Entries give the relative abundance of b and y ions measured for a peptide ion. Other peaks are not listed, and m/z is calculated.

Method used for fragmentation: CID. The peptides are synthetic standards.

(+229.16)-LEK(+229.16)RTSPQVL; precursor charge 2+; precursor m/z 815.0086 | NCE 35
MZ:343.254 | rel:60 | assignment:b1
MZ:400.735 | rel:20 | assignment:y7²⁺
MZ:456.282 | rel:60 | assignment:y4
MZ:472.297 | rel:230 | assignment:b2
MZ:543.314 | rel:30 | assignment:y5
MZ:579.364 | rel:599 | assignment:y8²⁺
MZ:587.371 | rel:80 | assignment:b6²⁺
MZ:635.898 | rel:40 | assignment:b7²⁺
MZ:644.361 | rel:70 | assignment:y6
MZ:699.927 | rel:999 | assignment:b8²⁺
MZ:749.461 | rel:470 | assignment:b9²⁺
MZ:800.462 | rel:250 | assignment:y7
MZ:829.555 | rel:30 | assignment:b3
MZ:985.656 | rel:30 | assignment:b4
MZ:1086.703 | rel:10 | assignment:b5
MZ:1157.720 | rel:220 | assignment:y8
MZ:1173.736 | rel:80 | assignment:b6
MZ:1286.763 | rel:90 | assignment:y9

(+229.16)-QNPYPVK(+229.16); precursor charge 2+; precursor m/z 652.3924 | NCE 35
MZ:358.229 | rel:420 | assignment:b1
MZ:368.234 | rel:40 | assignment:y4²⁺
MZ:376.276 | rel:420 | assignment:y1
MZ:416.760 | rel:20 | assignment:y5²⁺
MZ:472.272 | rel:749 | assignment:b2
MZ:475.344 | rel:50 | assignment:y2
MZ:569.324 | rel:90 | assignment:b3
MZ:572.397 | rel:899 | assignment:y3
MZ:732.388 | rel:380 | assignment:b4
MZ:735.460 | rel:170 | assignment:y4
MZ:829.441 | rel:20 | assignment:b5
MZ:832.513 | rel:999 | assignment:y5
MZ:928.509 | rel:210 | assignment:b6
MZ:946.556 | rel:440 | assignment:y6

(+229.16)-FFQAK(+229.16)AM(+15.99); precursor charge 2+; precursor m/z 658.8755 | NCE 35
MZ:377.239 | rel:320 | assignment:b1
MZ:397.226 | rel:10 | assignment:y5²⁺
MZ:470.760 | rel:20 | assignment:y6²⁺
MZ:524.307 | rel:250 | assignment:b2
MZ:540.834 | rel:949 | assignment:b5²⁺
MZ:576.352 | rel:999 | assignment:b6²⁺
MZ:594.348 | rel:330 | assignment:y3
MZ:652.366 | rel:130 | assignment:b3
MZ:665.385 | rel:70 | assignment:y4
MZ:723.403 | rel:150 | assignment:b4
MZ:793.444 | rel:120 | assignment:y5
MZ:940.512 | rel:260 | assignment:y6
MZ:1080.661 | rel:30 | assignment:b5
MZ:1151.698 | rel:10 | assignment:b6

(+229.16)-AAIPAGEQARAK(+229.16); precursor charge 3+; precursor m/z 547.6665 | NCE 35
MZ:301.207 | rel:151 | assignment:b1
MZ:302.211 | rel:45 | assignment:y3²⁺
MZ:337.729 | rel:30 | assignment:y4²⁺
MZ:372.244 | rel:333 | assignment:b2
MZ:376.276 | rel:212 | assignment:y1
MZ:401.758 | rel:530 | assignment:y5²⁺
MZ:447.313 | rel:318 | assignment:y2
MZ:466.280 | rel:15 | assignment:y6²⁺
MZ:485.328 | rel:666 | assignment:b3
MZ:494.790 | rel:61 | assignment:y7²⁺
MZ:530.309 | rel:106 | assignment:y8²⁺
MZ:578.835 | rel:999 | assignment:y9²⁺
MZ:582.381 | rel:30 | assignment:b4
MZ:597.843 | rel:121 | assignment:b10²⁺
MZ:603.414 | rel:15 | assignment:y3
MZ:633.362 | rel:61 | assignment:b11²⁺
MZ:635.377 | rel:227 | assignment:y10²⁺
MZ:653.418 | rel:151 | assignment:b5
MZ:670.896 | rel:409 | assignment:y11²⁺
MZ:674.451 | rel:30 | assignment:y4
MZ:710.440 | rel:121 | assignment:b6
MZ:802.510 | rel:30 | assignment:y5
MZ:839.482 | rel:182 | assignment:b7
MZ:931.552 | rel:30 | assignment:y6
MZ:967.541 | rel:15 | assignment:b8
MZ:1156.664 | rel:166 | assignment:y9

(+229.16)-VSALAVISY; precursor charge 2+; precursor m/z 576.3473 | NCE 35
MZ:182.081 | rel:54 | assignment:y1
MZ:269.113 | rel:486 | assignment:y2
MZ:329.239 | rel:54 | assignment:b1
MZ:382.197 | rel:432 | assignment:y3
MZ:481.266 | rel:54 | assignment:y4
MZ:552.303 | rel:27 | assignment:y5
MZ:600.392 | rel:27 | assignment:b4
MZ:671.429 | rel:162 | assignment:b5
MZ:770.497 | rel:999 | assignment:b6
MZ:883.581 | rel:918 | assignment:b7
MZ:970.613 | rel:54 | assignment:b8

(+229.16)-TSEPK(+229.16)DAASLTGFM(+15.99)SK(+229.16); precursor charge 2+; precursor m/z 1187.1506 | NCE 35
MZ:547.292 | rel:133 | assignment:b3
MZ:882.483 | rel:200 | assignment:b13²⁺
MZ:914.008 | rel:466 | assignment:y13²⁺
MZ:915.481 | rel:133 | assignment:y6
MZ:1001.603 | rel:67 | assignment:b5
MZ:1115.597 | rel:266 | assignment:y8
MZ:1116.630 | rel:999 | assignment:b6
MZ:1257.671 | rel:533 | assignment:y10
MZ:1258.704 | rel:266 | assignment:b8
MZ:1458.820 | rel:67 | assignment:b10
MZ:1559.868 | rel:67 | assignment:b11
MZ:1763.958 | rel:133 | assignment:b13
MZ:1827.009 | rel:133 | assignment:y13

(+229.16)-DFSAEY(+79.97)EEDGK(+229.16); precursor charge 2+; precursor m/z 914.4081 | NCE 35
MZ:345.197 | rel:150 | assignment:b1
MZ:376.276 | rel:90 | assignment:y1
MZ:433.297 | rel:999 | assignment:y2
MZ:492.266 | rel:100 | assignment:b2
MZ:548.324 | rel:150 | assignment:y3
MZ:579.298 | rel:110 | assignment:b3
MZ:650.335 | rel:80 | assignment:b4
MZ:677.367 | rel:70 | assignment:y4
MZ:742.313 | rel:20 | assignment:y10²⁺
MZ:779.377 | rel:170 | assignment:b5
MZ:806.409 | rel:60 | assignment:y5
MZ:1022.407 | rel:50 | assignment:b6
MZ:1049.439 | rel:90 | assignment:y6
MZ:1151.450 | rel:110 | assignment:b7
MZ:1178.482 | rel:20 | assignment:y7
MZ:1249.519 | rel:70 | assignment:y8
MZ:1280.492 | rel:190 | assignment:b8
MZ:1336.551 | rel:90 | assignment:y9
MZ:1395.519 | rel:929 | assignment:b9
MZ:1452.541 | rel:50 | assignment:b10
MZ:1483.619 | rel:130 | assignment:y10

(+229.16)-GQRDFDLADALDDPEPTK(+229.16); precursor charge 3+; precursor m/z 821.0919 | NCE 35
MZ:287.192 | rel:20 | assignment:b1
MZ:343.693 | rel:50 | assignment:b4²⁺
MZ:376.276 | rel:80 | assignment:y1
MZ:400.739 | rel:10 | assignment:y5²⁺
MZ:415.250 | rel:20 | assignment:b2
MZ:417.227 | rel:10 | assignment:b5²⁺
MZ:458.253 | rel:10 | assignment:y6²⁺
MZ:474.740 | rel:250 | assignment:b6²⁺
MZ:477.323 | rel:20 | assignment:y2
MZ:531.282 | rel:30 | assignment:b7²⁺
MZ:566.801 | rel:50 | assignment:b8²⁺
MZ:571.351 | rel:20 | assignment:b3
MZ:574.376 | rel:290 | assignment:y3
MZ:624.315 | rel:430 | assignment:b9²⁺
MZ:659.833 | rel:160 | assignment:b10²⁺
MZ:665.340 | rel:10 | assignment:y10²⁺
MZ:686.378 | rel:50 | assignment:b4
MZ:700.859 | rel:30 | assignment:y11²⁺
MZ:703.419 | rel:30 | assignment:y4
MZ:716.375 | rel:180 | assignment:b11²⁺
MZ:757.401 | rel:90 | assignment:y12²⁺
MZ:773.889 | rel:320 | assignment:b12²⁺
MZ:800.472 | rel:999 | assignment:y5
MZ:814.914 | rel:30 | assignment:y13²⁺
MZ:831.402 | rel:599 | assignment:b13²⁺
MZ:833.447 | rel:20 | assignment:b5
MZ:879.928 | rel:50 | assignment:b14²⁺
MZ:888.449 | rel:20 | assignment:y14²⁺
MZ:915.498 | rel:140 | assignment:y6
MZ:944.450 | rel:180 | assignment:b15²⁺
MZ:945.962 | rel:30 | assignment:y15²⁺
MZ:948.474 | rel:40 | assignment:b6
MZ:992.976 | rel:20 | assignment:b16²⁺
MZ:1024.013 | rel:20 | assignment:y16²⁺
MZ:1030.525 | rel:60 | assignment:y7
MZ:1043.500 | rel:40 | assignment:b17²⁺
MZ:1061.558 | rel:10 | assignment:b7
MZ:1132.595 | rel:20 | assignment:b8
MZ:1143.609 | rel:50 | assignment:y8
MZ:1214.647 | rel:80 | assignment:y9
MZ:1247.622 | rel:20 | assignment:b9
MZ:1318.659 | rel:10 | assignment:b10
MZ:1513.795 | rel:30 | assignment:y12
MZ:1546.770 | rel:20 | assignment:b12
MZ:1661.797 | rel:30 | assignment:b13

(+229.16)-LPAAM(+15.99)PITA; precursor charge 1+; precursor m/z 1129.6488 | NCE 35
MZ:343.254 | rel:110 | assignment:b1
MZ:401.239 | rel:70 | assignment:y4
MZ:440.307 | rel:30 | assignment:b2
MZ:511.344 | rel:150 | assignment:b3
MZ:548.275 | rel:30 | assignment:y5
MZ:582.381 | rel:500 | assignment:b4
MZ:729.417 | rel:849 | assignment:b5
MZ:787.402 | rel:999 | assignment:y8
MZ:826.469 | rel:20 | assignment:b6
MZ:939.553 | rel:430 | assignment:b7
MZ:1040.601 | rel:490 | assignment:b8

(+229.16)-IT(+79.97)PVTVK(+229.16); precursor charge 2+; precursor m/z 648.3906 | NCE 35
MZ:343.254 | rel:30 | assignment:b1
MZ:376.276 | rel:60 | assignment:y1
MZ:475.344 | rel:30 | assignment:y2
MZ:524.268 | rel:160 | assignment:b2
MZ:576.392 | rel:40 | assignment:y3
MZ:720.389 | rel:10 | assignment:b4
MZ:772.513 | rel:999 | assignment:y5

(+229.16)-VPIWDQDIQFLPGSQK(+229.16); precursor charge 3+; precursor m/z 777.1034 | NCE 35
MZ:329.239 | rel:50 | assignment:b1
MZ:373.224 | rel:230 | assignment:y5²⁺
MZ:376.276 | rel:170 | assignment:y1
MZ:429.766 | rel:60 | assignment:y6²⁺
MZ:503.300 | rel:30 | assignment:y7²⁺
MZ:504.334 | rel:60 | assignment:y2
MZ:539.375 | rel:50 | assignment:b3
MZ:567.329 | rel:50 | assignment:y8²⁺
MZ:591.366 | rel:60 | assignment:y3
MZ:623.871 | rel:20 | assignment:y9²⁺
MZ:648.388 | rel:60 | assignment:y4
MZ:681.385 | rel:20 | assignment:y10²⁺
MZ:725.455 | rel:50 | assignment:b4
MZ:745.441 | rel:999 | assignment:y5
MZ:840.482 | rel:20 | assignment:b5
MZ:858.525 | rel:110 | assignment:y6
MZ:968.540 | rel:30 | assignment:b6
MZ:1001.036 | rel:10 | assignment:y15²⁺
MZ:1005.593 | rel:40 | assignment:y7
MZ:1083.567 | rel:40 | assignment:b7
MZ:1133.652 | rel:20 | assignment:y8
MZ:1196.651 | rel:60 | assignment:b8
MZ:1324.710 | rel:40 | assignment:b9
MZ:1471.778 | rel:20 | assignment:b10
MZ:1584.862 | rel:70 | assignment:b11

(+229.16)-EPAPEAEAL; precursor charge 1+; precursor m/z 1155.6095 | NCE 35
MZ:359.213 | rel:170 | assignment:b1
MZ:456.266 | rel:90 | assignment:b2
MZ:527.303 | rel:460 | assignment:b3
MZ:624.355 | rel:20 | assignment:b4
MZ:629.314 | rel:470 | assignment:y6
MZ:700.351 | rel:20 | assignment:y7
MZ:753.398 | rel:490 | assignment:b5
MZ:797.404 | rel:899 | assignment:y8
MZ:824.435 | rel:350 | assignment:b6
MZ:953.478 | rel:999 | assignment:b7
MZ:1024.515 | rel:799 | assignment:b8

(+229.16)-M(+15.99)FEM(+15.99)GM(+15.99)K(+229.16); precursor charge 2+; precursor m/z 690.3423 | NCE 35
MZ:376.276 | rel:773 | assignment:y1
MZ:377.206 | rel:792 | assignment:b1
MZ:428.709 | rel:19 | assignment:y5²⁺
MZ:502.243 | rel:38 | assignment:y6²⁺
MZ:523.311 | rel:189 | assignment:y2
MZ:524.274 | rel:339 | assignment:b2
MZ:580.333 | rel:792 | assignment:y3
MZ:653.317 | rel:999 | assignment:b3
MZ:727.368 | rel:867 | assignment:y4
MZ:800.352 | rel:189 | assignment:b4
MZ:856.411 | rel:302 | assignment:y5
MZ:857.373 | rel:207 | assignment:b5
MZ:1003.479 | rel:792 | assignment:y6
MZ:1004.409 | rel:584 | assignment:b6